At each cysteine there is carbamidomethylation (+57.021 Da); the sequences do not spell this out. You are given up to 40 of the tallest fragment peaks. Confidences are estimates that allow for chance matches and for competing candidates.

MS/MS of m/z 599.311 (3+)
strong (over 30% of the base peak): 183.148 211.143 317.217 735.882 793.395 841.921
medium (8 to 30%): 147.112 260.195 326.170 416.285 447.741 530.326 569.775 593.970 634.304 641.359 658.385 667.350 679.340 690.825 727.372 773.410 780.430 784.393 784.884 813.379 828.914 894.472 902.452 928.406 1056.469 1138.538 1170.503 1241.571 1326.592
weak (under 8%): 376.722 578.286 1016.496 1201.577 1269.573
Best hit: [+26.0157]-LADLRGQNEDQNVGIK
Certainty: moderate
Alternative assignments: -
Precursor neutral mass: 1794.911 Da
What each peak is: y1 (147.112), a2 (183.148), b2 (211.143), y2 (260.195), y3 (317.217), b3 (326.170), y4 (416.285), b8 2+ (447.741), y5 (530.326), b10 2+ (569.775), y6-NH3 (641.359), y6 (658.385), y12 2+ (679.340), b12 2+ (690.825), y13-NH3 2+ (727.372), y13 2+ (735.882), y7 (773.410), b7 (780.430), y14-H2O 2+ (784.393), y14-NH3 2+ (784.884), y14 2+ (793.395), y15 2+ (828.914), b8 (894.472), y8 (902.452), y9 (1016.496), b10 (1138.538), y11 (1201.577)

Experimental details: Peptides were produced with trypsin as the protease. Mass spectrometer: Orbitrap Fusion Lumos. Fragmentation method: HCD.